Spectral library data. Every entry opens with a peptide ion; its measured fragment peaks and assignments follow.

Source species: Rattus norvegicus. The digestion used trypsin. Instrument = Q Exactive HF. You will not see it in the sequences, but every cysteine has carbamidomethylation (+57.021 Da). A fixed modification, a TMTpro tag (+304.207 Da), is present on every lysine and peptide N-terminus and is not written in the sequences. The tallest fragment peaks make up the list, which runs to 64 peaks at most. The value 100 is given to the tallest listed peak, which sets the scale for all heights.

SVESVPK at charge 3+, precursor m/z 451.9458
110.071 (2);
136.076 (2);
153.066 (1);
159.113 (2);
181.061 (4);
199.071 (4);
230.170 (4);
233.180 (2);
274.189 (1);
305.215 (5) cleaved tag;
323.225 (1);
364.252 (1) a1+;
374.236 (2);
387.234 (1);
388.289 (3);
391.244 (1);
392.247 (17) b1+;
433.273 (2);
450.319 (1);
463.320 (4) a2+;
473.305 (3) b2-H2O+;
491.315 (20) b2+;
547.370 (2);
548.373 (100) y2+;
561.333 (2);
562.315 (2);
592.363 (3) a3+;
619.355 (1);
620.358 (31) b3+;
662.380 (1);
677.383 (1);
679.394 (8) a4+;
688.376 (2);
689.378 (49) b4-H2O+;
706.386 (2);
707.390 (40) b4+;
778.463 (4) a5+;
788.447 (3) b5-H2O+;
803.457 (1);
806.458 (3) b5+
Confidence: very high

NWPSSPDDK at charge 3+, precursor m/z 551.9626
110.071 (18);
120.081 (6);
136.076 (4);
139.087 (3);
157.097 (9) internal-PS-CO;
159.092 (20) imm W;
167.082 (15) internal-PS-H2O;
175.119 (6);
185.092 (16) internal-PS;
213.087 (13) internal-PD;
230.170 (10);
232.177 (3);
233.180 (5);
254.114 (7);
294.168 (3);
305.215 (17) cleaved tag;
323.225 (10);
328.114 (6) internal-PDD;
380.712 (4) y4-H2O++;
388.289 (11);
391.263 (5) a1+;
418.254 (4);
419.258 (73) b1+;
451.320 (43) y1+;
513.311 (5);
548.372 (5);
560.315 (6);
562.352 (4);
566.347 (44) y2+;
573.332 (7);
577.342 (52) a2+;
588.310 (10) b2-NH3+;
604.334 (5);
605.337 (100) b2+;
623.311 (3);
642.392 (3);
657.368 (5);
663.363 (4) y3-H2O+;
674.395 (4) a3+;
680.373 (4);
681.374 (68) y3+;
754.385 (3);
759.313 (3);
760.418 (3) y4-H2O+;
761.426 (6) a4+;
771.411 (16) b4-H2O+;
777.424 (3);
778.427 (87) y4+;
789.422 (15) b4+;
830.446 (3);
848.459 (9) a5+;
858.443 (9) b5-H2O+;
865.459 (10) y5+;
876.454 (10) b5+;
916.470 (7);
952.490 (5) y6+;
1268.731 (3);
1337.732 (8);
1492.844 (10);
1493.964 (5);
1497.859 (7);
1498.982 (4);
1652.979 (7);
1654.088 (16)
Confidence: very high

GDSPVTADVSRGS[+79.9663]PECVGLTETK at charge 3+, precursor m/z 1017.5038
110.071 (3);
138.055 (46);
144.065 (5);
168.065 (19);
186.076 (9);
204.086 (29);
230.170 (8);
284.053 (5);
305.214 (5) cleaved tag;
323.134 (3);
341.145 (4);
366.139 (7);
388.287 (3);
440.213 (4);
444.255 (5);
451.319 (10) y1+;
477.262 (16) b2+;
511.251 (3);
552.367 (8) y2+;
564.294 (6) b3+;
681.409 (4) y3+;
760.416 (5) b5+;
782.456 (7) y4+;
952.563 (11) y6+;
999.578 (3);
1039.511 (3);
1047.526 (11) b8+;
1051.631 (3) y7+;
1211.661 (4) y8+;
1358.646 (8);
1361.178 (3);
1389.728 (4) b11+;
1397.197 (21);
1398.703 (42);
1407.208 (7);
1419.669 (6);
1437.762 (16) y10+;
1438.178 (3);
1446.751 (4) b12+;
1515.770 (53) b13-H3PO4+;
1533.780 (3);
1906.000 (5) y15-H3PO4+;
2003.979 (5) y15+;
2316.140 (4);
2389.231 (4) y20-H3PO4+;
2418.171 (4);
2436.182 (11);
2476.264 (11) y21-H3PO4+;
2494.278 (3);
2519.216 (3);
2573.240 (3);
2638.258 (5);
2648.303 (4);
2774.366 (7);
2778.379 (16);
2801.318 (3);
2891.358 (6);
2894.370 (7);
2934.510 (14);
2952.517 (100);
2963.365 (3);
2970.527 (34);
3032.490 (7);
3050.496 (41) parent+
Confidence: very high

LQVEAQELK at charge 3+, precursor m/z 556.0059
110.071 (34);
120.081 (8);
136.076 (5);
155.082 (3);
175.119 (5);
183.076 (8);
197.129 (4);
200.103 (12) internal-AQ;
220.645 (6);
229.118 (8) internal-VE;
230.170 (9);
241.082 (6);
258.109 (7) internal-QE;
305.215 (14) cleaved tag;
312.119 (3);
323.227 (18);
329.146 (5) internal-EAQ;
348.257 (4);
388.288 (5);
390.304 (5) a1+;
418.299 (31) b1+;
434.257 (9);
435.325 (6);
436.255 (6);
440.283 (8);
450.317 (3);
451.320 (80) y1+;
518.362 (6) a2+;
545.354 (4);
546.283 (5);
546.357 (100) b2+;
559.320 (9);
564.404 (54) y2+;
582.321 (12);
617.431 (8) a3+;
645.426 (62) b3+;
656.403 (3);
675.437 (7) y3-H2O+;
693.447 (29) y3+;
711.312 (8);
746.473 (7) a4+;
752.425 (5);
774.469 (70) b4+;
803.495 (7) y4-H2O+;
804.479 (11) y4-NH3+;
812.459 (12);
821.509 (6) y4+;
845.505 (28) b5+;
880.415 (6);
892.543 (5) y5+;
959.527 (8);
972.565 (5);
973.565 (6) b6+;
1072.612 (4);
1085.648 (3);
1102.606 (7) b7+;
1184.719 (4);
1202.602 (10);
1357.723 (13);
1459.760 (5);
1469.800 (4);
1527.829 (7);
1665.485 (3);
2050.181 (4)
Confidence: very high